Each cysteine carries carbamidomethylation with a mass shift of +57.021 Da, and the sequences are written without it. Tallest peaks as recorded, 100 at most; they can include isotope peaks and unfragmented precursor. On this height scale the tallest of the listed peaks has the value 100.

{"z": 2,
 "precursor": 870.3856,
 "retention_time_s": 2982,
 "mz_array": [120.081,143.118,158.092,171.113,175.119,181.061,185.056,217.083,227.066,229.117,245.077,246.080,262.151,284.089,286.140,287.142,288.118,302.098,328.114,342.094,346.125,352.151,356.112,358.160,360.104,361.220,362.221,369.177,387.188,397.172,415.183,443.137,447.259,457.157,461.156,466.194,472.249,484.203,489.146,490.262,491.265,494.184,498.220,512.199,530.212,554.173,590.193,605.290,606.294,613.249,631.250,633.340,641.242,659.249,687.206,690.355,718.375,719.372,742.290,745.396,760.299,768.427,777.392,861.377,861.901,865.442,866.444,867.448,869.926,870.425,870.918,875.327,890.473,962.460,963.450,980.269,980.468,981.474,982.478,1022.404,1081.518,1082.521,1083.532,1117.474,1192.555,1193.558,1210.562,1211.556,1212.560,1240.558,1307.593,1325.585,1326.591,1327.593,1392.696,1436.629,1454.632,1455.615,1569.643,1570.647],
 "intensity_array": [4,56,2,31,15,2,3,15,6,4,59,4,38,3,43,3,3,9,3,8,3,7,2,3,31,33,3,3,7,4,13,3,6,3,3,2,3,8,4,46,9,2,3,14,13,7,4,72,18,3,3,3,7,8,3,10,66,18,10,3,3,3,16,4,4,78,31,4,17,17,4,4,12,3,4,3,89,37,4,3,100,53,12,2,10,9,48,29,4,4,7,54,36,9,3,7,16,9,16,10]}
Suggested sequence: GLDEDETN(+0.98)FLDEVSR, 0.99
Precursor error: +1.9 ppm; From protein: PSME3-interacting protein (PSME3IP1, Q9GZU8); Location: 81-95; Measured neutral mass: 1738.757 Da
Matched peaks: 120.08: Imm-F; 143.12: a2; 158.09: y1-NH3; 171.11: b2; 175.12: y1; 217.08: TN(+0.98) internal; 227.07: DE-H2O internal; 229.12: LD internal; 245.08: DE internal; 246.08: DE internal M+1; 262.15: y2; 286.14: b3; 287.14: b3 M+1; 328.11: DET-H2O internal; 342.09: DED-H2O internal; 346.13: DET internal; 358.16: LDE internal; 360.10: DED internal; 361.22: y3; 362.22: y3 M+1; 387.19: a4; 397.17: b4-H2O; 415.18: b4; 461.16: DETN(+0.98) internal; 472.25: y4-H2O; 489.15: DEDE internal; 490.26: y4; 491.27: y4 M+1; 512.20: b5-H2O; 530.21: b5; 605.29: y5; 606.29: y5 M+1; 641.24: b6-H2O; 659.25: b6; 718.38: y6; 719.37: y6 M+1; 742.29: b7-H2O; 760.30: b7; 861.38: precursor-H2O++; 865.44: y7; 866.44: y7 M+1; 867.45: y7 M+2; 875.33: b8; 962.46: y8-H2O; 963.45: y8-NH3; 980.47: y8; 981.47: y8 M+1; 982.48: y8 M+2; 1022.40: b9; 1081.52: y9; 1082.52: y9 M+1; 1083.53: y9 M+2; 1117.47: b10-H2O; 1192.56: y10-H2O; 1193.56: y10-H2O M+1; 1210.56: y10; 1211.56: y10 M+1; 1212.56: y10 M+2; 1325.59: y11; 1326.59: y11 M+1; 1327.59: y11 M+2; 1436.63: y12-H2O; 1454.63: y12; 1569.64: y13; 1570.65: y13 M+1

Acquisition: Biological source: Homo sapiens. Digest: trypsin. The technique used to fragment the peptides was HCD.